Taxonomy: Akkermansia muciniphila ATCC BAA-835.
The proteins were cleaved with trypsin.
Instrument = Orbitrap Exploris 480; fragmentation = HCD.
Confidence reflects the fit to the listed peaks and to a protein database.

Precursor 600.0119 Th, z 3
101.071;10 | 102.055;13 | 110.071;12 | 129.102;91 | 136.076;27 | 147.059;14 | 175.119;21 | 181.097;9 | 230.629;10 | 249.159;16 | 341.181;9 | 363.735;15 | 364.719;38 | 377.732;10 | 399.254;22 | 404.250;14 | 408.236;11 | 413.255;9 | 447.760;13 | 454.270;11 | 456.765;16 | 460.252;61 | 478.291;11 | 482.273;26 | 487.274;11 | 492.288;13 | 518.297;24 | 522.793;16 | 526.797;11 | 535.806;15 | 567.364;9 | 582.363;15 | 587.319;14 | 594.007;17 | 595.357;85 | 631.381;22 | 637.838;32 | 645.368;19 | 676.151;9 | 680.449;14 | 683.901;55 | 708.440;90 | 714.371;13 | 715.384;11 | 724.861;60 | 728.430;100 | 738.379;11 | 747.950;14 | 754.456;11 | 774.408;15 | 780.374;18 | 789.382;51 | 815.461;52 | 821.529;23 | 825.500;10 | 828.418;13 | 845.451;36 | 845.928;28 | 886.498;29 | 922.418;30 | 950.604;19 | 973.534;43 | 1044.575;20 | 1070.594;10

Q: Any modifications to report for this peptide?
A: None to report.

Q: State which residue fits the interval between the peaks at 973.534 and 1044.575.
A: The gap is 71.041, which matches alanine (A), residue mass 71.037.

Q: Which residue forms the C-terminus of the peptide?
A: Arginine, symbol R.

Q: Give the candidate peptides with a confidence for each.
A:
- LRDKLGAASASPLETLR - 99%

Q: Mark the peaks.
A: 728.430: y6+, 815.461: y7+, 973.534: y9+, 364.719: y6++, 886.498: y8+, 518.297: y4+, 631.381: y5+, 175.119: y1+, 1044.575: y10+, 594.007: p-H2O+++, 522.793: y10++, 456.765: b9++, 535.806: b11++, 404.250: b8-H2O++, 447.760: b9-H2O++, 102.055: Imm-E, 492.288: b10++, 487.274: y9++, 408.236: y7++, 526.797: b11-H2O++, 754.456: b7+, 825.500: b8+, 1070.594: b11+, 377.732: b7++, 413.255: b8++

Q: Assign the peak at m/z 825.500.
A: Peak at m/z 825.500, assigned b8+: the first 8 residues (LRDKLGAA), charge 1+.

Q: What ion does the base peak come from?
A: The m/z 728.430 peak is y6+, meaning the last 6 residues (PLETLR), charge 1+.

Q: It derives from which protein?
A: Two component transcriptional regulator, winged helix family (Amuc_1728, B2UMJ0), residues 206 to 222.

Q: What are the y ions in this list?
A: y1, y4, y5, y6, y7, y8, y9 and y10.